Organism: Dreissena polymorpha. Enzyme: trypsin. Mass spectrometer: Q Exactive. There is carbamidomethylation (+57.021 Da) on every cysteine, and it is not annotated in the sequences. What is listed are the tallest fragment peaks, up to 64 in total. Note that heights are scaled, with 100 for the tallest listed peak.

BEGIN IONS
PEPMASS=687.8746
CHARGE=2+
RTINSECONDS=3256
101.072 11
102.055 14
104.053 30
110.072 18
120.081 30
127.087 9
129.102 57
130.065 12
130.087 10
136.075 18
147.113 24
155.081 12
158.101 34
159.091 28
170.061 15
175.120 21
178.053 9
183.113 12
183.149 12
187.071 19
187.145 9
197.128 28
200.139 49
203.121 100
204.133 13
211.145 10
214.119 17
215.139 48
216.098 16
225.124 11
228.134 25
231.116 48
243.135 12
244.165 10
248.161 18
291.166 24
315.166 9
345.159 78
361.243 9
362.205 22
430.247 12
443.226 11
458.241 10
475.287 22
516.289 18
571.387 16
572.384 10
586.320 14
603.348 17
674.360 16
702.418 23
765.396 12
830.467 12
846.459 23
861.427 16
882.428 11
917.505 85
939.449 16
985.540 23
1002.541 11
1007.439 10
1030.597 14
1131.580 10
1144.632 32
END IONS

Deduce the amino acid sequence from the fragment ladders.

The neutral mass of the precursor (m/z 687.8746, 2+) is 1373.735 Da.

y series, C-terminal end first, starting from the mass of water plus a proton (19.018):
y1 147.113: +128.095 = K
y2 204.133: +57.020 = G
y3 291.166: +87.033 = S
y4 362.205: +71.039 = A
y5 475.287: +113.082 = L/I
y6 603.348: +128.061 = Q
y7 702.418: +99.070 = V
y8 830.467: +128.049 = Q
y9 917.505: +87.038 = S
y10 1030.597: +113.092 = L/I
y11 1144.632: +114.035 = N
Difference between MH+ and the last y ion: 230.11 = tentatively E + T, or M + V, order unknown

b series, N-terminal end first, starting from the mass of a proton (1.007):
b2 231.116: +230.109 = tentatively E + T, or M + V, order unknown
b3 345.159: +114.043 = N
b4 458.241: +113.082 = L/I

Result: [230.109 Da]NLSQVQLASGK, incomplete where a mass is shown. Any L could be I.

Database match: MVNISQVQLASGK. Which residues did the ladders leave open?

Gap 230.109 -> MV (230.109)
Calculated mass 1373.734 Da; observed 1373.735 Da.

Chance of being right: 0.99
Identified fragments: imm Q 101.072, imm M 104.053, y1-H2O 129.102, y1-NH3 130.087, y1 147.113, internal-NI-CO 200.139, a2 203.121, y2 204.133, internal-VN 214.119, internal-SQ 216.098, internal-NI 228.134, b2 231.116, y3 291.166, internal-NIS 315.166, b3 345.159, y4 362.205, a4 430.247, internal-NISQ 443.226, b4 458.241, y5 475.287, y6-NH3 586.320, y6 603.348, y7 702.418, y8 830.467, y9 917.505, y10 1030.597, y11 1144.632